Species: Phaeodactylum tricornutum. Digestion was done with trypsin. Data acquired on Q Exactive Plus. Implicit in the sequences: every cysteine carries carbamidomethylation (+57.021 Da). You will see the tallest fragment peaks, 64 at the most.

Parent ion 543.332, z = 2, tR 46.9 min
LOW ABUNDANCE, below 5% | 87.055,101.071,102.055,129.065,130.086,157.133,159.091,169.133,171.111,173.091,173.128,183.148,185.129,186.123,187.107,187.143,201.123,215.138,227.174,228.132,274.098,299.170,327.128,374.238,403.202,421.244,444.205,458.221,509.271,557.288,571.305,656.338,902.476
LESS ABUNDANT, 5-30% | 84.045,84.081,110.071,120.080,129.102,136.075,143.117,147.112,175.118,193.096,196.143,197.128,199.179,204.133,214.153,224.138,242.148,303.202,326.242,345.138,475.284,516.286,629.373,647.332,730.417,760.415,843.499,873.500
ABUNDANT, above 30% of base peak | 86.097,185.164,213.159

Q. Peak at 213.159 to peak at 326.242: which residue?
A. The step is 113.083; leucine or isoleucine (L/I) has residue mass 113.084 and matches it.

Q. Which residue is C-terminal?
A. Lysine, written K.

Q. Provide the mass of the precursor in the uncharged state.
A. 1084.649 Da, calculated as (m/z − 1.00728) × 2.

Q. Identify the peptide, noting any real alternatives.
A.
- LVLLGDTAVGK, probability 0.99

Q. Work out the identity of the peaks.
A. 147.112 y1+; 204.133 y2+; 303.202 y3+; 374.238 y4+; 475.284 y5+; 647.332 y7+; 760.415 y8+; 873.500 y9+; 213.159 b2+; 326.242 b3+; 129.102 y1-H2O+; 130.086 y1-NH3+; 186.123 y2-H2O+; 187.107 y2-NH3+; 185.164 a2+; 143.117 internal LG-CO; 171.111 internal LG; 173.091 internal TA; 199.179 internal LL-CO; 227.174 internal LL; 228.132 internal AVG; 345.138 internal GDTA; 84.081 immonium K-NH3; 86.097 immonium L/I

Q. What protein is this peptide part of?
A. Uncharacterized protein (PTTT1_LOCUS28209, A0A8J9X4H6), residues 18 to 28.

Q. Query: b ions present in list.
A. b2 and b3.